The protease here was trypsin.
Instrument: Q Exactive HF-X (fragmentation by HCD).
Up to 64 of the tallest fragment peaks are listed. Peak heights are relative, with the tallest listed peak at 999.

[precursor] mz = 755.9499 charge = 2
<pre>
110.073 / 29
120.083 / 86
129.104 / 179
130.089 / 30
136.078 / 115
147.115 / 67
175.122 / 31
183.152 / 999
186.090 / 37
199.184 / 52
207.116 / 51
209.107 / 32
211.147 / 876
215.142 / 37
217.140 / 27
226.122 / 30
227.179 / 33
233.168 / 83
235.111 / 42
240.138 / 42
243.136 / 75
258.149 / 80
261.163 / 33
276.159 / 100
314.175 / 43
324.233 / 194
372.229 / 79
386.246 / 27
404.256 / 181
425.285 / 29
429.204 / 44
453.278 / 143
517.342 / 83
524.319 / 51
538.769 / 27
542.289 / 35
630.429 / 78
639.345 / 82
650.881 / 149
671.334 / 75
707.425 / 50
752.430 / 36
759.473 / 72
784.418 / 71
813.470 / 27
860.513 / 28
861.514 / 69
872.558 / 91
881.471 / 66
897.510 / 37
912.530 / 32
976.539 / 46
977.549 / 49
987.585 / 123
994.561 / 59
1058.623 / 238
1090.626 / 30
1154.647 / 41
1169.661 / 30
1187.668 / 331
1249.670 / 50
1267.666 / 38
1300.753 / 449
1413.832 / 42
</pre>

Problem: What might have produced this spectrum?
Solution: PIIEADLELIKEK
P(correct): 99%

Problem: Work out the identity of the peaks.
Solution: a2 (183.15), b2 (211.15), y11 (1300.75), y10 (1187.67), y9 (1058.62), b3 (324.23), y3 (404.26), y1-H2O (129.10), y11++ (650.88), b4 (453.28), y8 (987.59), y2 (276.16), y7 (872.56), y4 (517.34), b6 (639.35), y2-H2O (258.15), y5 (630.43), int(IE) (243.14), y6 (759.47), y1 (147.12), b8 (881.47), b9 (994.56), int(II-CO) (199.18), b5 (524.32), y12++ (707.43), int(IEAD) (429.20), int(IEA) (314.18), y12 (1413.83), int(IE-CO) (215.14), b7 (752.43), int(II) (227.18), y1-NH3 (130.09), y10-H2O (1169.66), a4 (425.29), y3-H2O (386.25)

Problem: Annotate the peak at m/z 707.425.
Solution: m/z 707.425: y12++, the last 12 residues (IIEADLELIKEK), charge 2+.

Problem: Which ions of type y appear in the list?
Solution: y1, y2, y3, y4, y5, y6, y7, y8, y9, y10, y11 and y12.